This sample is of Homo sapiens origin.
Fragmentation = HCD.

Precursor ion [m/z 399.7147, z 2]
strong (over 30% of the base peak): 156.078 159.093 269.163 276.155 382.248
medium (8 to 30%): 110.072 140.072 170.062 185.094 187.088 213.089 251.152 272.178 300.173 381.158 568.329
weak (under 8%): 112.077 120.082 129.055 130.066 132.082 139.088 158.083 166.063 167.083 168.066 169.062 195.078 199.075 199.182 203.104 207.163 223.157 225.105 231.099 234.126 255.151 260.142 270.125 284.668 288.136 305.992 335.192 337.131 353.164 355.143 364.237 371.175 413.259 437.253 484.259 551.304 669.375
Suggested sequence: ETWILH - very strong
Elemental formula: C38H55N9O10; Theoretical neutral mass: 797.4072 Da; Backbone bonds with an ion: 5 of 5; Neutral mass: 797.415 Da
Peak annotations: 156.078 -> y1; 269.163 -> y2; 382.248 -> y3; 568.329 -> y4; 284.668 -> y4++; 669.375 -> y5; 335.192 -> y5++; 231.099 -> b2; 251.152 -> y2-H2O; 364.237 -> y3-H2O; 213.089 -> b2-H2O; 203.104 -> a2; 260.142 -> int. TW-CO; 270.125 -> int. TW-H2O; 272.178 -> int. WI-CO; 288.136 -> int. TW; 300.173 -> int. WI; 413.259 -> int. WIL; 110.072 -> imm(H); 159.093 -> imm(W)